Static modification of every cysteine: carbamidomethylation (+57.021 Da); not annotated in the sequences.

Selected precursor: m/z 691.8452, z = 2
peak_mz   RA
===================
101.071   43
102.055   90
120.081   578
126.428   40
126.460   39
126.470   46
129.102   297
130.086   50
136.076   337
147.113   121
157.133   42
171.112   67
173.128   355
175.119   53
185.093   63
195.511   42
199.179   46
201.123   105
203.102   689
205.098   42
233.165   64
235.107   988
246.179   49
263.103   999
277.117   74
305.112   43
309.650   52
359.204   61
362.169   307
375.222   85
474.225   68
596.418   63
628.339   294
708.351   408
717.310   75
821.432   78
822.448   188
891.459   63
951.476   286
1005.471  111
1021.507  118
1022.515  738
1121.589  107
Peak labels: 147.113 = y1 +K, 246.179 = y2 +V, 375.222 = y3 +E, 708.351 = y6 +GFE, 821.432 = y7 +L, 1021.507 = y9 +AE, 263.103 = b2 +DF, 362.169 = b3 +V, 129.102 = y1-H2O, 130.086 = y1-NH3, 235.107 = a2, 171.112 = int(VA), 205.098 = int(GF), 277.117 = int(FE), 102.055 = imm E, 120.081 = imm F
Ranked matches: {"DFVAELGFEEVK": "99%"}
Modifications: none | Theoretical neutral mass: 1381.6765 Da | Matched intensity: 51% | Cleavages seen: 7 of 11 | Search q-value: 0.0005 | Protein match: Uncharacterized protein (SMACR_03655, A0A8S8ZZW3) | Protein positions: 390-401

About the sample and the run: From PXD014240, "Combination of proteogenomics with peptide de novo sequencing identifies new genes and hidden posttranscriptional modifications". Species sampled: Sordaria macrospora. Enzyme used for proteolysis: trypsin.